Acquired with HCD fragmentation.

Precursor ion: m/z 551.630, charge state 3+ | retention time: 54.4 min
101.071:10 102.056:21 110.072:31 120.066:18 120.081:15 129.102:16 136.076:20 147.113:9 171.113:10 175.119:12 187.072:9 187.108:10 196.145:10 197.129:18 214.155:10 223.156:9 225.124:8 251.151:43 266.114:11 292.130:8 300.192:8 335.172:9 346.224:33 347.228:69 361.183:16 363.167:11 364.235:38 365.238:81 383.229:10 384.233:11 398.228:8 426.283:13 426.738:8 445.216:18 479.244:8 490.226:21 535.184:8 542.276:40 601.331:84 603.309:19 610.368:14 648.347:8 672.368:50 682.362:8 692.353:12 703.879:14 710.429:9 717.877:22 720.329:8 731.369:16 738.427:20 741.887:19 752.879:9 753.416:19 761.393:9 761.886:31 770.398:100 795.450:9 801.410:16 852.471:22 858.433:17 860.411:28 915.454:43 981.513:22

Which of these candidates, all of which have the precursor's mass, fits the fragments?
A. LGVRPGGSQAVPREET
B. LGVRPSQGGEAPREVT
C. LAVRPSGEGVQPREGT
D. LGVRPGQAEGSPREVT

B, sequence LGVRPSQGGEAPREVT.

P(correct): 0.99
What each peak is:
- 101.071: imm Q
- 102.056: y1-H2O
- 120.066: y1
- 171.113: b2
- 187.072: int GE
- 398.228: b8 2+
- 426.283: b4
- 426.738: b9 2+
- 601.331: y5
- 610.368: b6
- 672.368: y6
- 692.353: y13 2+
- 710.429: a7
- 717.877: b14 2+
- 738.427: b7
- 741.887: y14 2+
- 761.393: y15-H2O 2+
- 761.886: y15-NH3 2+
- 770.398: y15 2+
- 795.450: b8
- 801.410: y7
- 852.471: b9
- 858.433: y8
- 915.454: y9
- 981.513: b10